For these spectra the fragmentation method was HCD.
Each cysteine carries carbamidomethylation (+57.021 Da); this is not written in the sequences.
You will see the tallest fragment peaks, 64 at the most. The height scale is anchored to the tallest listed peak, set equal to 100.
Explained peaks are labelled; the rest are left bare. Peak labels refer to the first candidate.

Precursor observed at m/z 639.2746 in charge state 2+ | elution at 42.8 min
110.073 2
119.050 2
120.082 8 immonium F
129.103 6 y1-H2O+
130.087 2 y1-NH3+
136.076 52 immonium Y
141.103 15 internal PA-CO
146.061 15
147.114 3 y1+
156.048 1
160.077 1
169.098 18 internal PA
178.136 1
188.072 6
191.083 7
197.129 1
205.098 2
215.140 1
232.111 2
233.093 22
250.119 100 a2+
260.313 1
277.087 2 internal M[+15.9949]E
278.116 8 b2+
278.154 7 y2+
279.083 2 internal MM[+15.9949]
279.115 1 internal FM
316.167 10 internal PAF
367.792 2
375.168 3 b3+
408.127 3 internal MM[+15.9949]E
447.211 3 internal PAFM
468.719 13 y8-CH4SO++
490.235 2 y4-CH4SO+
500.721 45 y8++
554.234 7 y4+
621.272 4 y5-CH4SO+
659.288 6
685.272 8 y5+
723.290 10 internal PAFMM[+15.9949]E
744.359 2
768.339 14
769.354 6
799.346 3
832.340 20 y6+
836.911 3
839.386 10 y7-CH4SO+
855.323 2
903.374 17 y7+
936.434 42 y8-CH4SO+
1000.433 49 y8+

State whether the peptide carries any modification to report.
Yes. To report: oxidation on M7.

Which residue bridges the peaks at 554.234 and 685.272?
The two peaks differ by 131.038; this matches methionine (M), residue mass 131.040.

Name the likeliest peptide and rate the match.
NYPAFMM[+15.9949]EMK (0.90)

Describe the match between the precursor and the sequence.
That is an error of +4.4 ppm, since the calculated m/z is 639.2718.

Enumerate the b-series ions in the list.
b2 and b3.